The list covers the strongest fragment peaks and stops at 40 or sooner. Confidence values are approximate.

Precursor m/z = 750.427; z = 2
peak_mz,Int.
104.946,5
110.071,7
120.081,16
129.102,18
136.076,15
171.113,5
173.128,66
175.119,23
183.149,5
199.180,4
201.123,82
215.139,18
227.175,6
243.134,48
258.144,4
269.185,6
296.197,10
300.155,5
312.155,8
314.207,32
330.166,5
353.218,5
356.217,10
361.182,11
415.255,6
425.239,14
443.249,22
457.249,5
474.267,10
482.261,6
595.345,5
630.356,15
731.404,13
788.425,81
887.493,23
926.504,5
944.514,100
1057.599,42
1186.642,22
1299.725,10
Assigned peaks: y1 +R = 175.12, y3 +GE = 361.18, y4 +L = 474.27, y6 +GV = 630.36, y7 +T = 731.40, y8 +G = 788.43, y9 +V = 887.49, y10 +G = 944.51, y11 +L = 1057.60, y12 +E = 1186.64, y13 +L = 1299.73, b2 +SI = 201.12, b3 +L = 314.21, b4 +E = 443.25, y10-H2O = 926.50, b3-H2O = 296.20, b4-H2O = 425.24, b6-H2O = 595.35, a2 = 173.13, a4 = 415.26, int(LG) = 171.11, int(IL-CO) = 199.18, int(LE-CO) = 215.14, int(IL) = 227.18, int(LE) = 243.13, int(VGT) = 258.14, int(ELG) = 300.16, int(ILE) = 356.22
First choice: SILELGVGTGVLGER, 99%
Modifications: none
Chemical formula: C65H114N18O22
Backbone bonds with an ion: 11 of 14

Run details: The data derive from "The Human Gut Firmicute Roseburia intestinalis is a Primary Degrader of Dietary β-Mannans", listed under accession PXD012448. Sample from Roseburia intestinalis L1-82. Conditions of this sample: strain: L1-82; genome: PRJNA30005; medium: YCFA with 0.5% glucose; time: mid-exponential phase. Proteins were cut into peptides with trypsin. Note that the data were acquired on Q Exactive with HCD fragmentation.